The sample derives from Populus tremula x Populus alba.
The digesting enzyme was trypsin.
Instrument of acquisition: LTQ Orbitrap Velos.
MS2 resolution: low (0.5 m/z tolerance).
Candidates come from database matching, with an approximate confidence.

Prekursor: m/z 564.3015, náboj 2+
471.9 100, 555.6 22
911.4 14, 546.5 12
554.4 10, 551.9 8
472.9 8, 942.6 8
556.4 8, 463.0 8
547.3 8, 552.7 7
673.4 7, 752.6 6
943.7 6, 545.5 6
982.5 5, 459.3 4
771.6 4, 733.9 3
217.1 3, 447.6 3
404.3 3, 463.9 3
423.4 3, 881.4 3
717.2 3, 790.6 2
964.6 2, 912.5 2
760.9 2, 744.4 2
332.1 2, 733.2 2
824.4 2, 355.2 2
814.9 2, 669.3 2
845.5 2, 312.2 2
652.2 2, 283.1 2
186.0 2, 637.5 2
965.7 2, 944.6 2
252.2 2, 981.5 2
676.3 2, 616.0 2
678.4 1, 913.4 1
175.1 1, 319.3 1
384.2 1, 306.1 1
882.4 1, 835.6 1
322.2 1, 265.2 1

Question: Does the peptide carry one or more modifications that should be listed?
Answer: Modifications to report: none.

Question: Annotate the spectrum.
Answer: [(459.3, "y3"), (673.4, "y5"), (744.4, "y6"), (423.4, "y7++"), (942.6, "y8"), (471.9, "y8++"), (555.6, "parent-H2O++"), (943.7, "y8 13C")]

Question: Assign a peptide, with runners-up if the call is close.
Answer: NAPTAITFHR (99%)

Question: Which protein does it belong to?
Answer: endo-polygalacturonase (D5086_0000218460, A0A4U5P6K3), residues 174 to 183.

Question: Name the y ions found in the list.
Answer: y3, y5, y6, y7 and y8.

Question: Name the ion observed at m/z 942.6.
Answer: m/z 942.6 is y8: the last 8 residues (PTAITFHR), charge 1+.